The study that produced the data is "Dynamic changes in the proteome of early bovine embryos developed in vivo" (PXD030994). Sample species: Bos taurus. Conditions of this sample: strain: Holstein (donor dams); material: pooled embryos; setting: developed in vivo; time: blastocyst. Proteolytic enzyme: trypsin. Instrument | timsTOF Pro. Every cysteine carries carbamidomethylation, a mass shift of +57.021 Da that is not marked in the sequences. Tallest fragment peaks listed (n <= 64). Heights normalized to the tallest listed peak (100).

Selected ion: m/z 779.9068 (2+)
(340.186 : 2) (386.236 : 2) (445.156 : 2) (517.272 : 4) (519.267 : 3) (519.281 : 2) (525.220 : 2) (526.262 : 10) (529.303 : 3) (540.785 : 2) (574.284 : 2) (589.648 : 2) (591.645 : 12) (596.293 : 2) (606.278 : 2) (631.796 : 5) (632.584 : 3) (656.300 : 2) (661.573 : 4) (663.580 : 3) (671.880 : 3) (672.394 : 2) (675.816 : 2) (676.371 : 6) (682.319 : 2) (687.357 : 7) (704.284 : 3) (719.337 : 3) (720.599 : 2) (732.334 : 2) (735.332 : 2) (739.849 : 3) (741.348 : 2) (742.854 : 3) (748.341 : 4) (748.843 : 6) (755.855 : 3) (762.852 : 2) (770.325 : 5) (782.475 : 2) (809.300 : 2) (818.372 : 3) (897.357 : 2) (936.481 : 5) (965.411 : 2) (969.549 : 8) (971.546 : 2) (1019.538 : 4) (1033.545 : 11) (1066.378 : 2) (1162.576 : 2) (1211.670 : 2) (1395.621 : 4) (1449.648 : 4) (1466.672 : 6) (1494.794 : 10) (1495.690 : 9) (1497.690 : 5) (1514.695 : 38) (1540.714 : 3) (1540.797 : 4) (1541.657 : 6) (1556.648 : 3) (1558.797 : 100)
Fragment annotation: 1558.797 [prec], 1033.545 [y9], 526.262 [b4], 676.371 [y6], 936.481 [y8], 517.272 [y9^2+], 529.303 [y5], 1211.670 [y11-64], 1162.576 [y10]
Proposed sequence: WPLEPM(+15.99)LFPVASR
Match confidence: probable, 90%
Modifications: oxidation on M6
Theoretical neutral mass: 1557.8014 Da
Mass error: -1.5 ppm
Intensity explained: 39%
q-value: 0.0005
Protein match: Putative helicase MOV-10 (MOV10, Q0V8H6)
Neutral mass: 1557.799 Da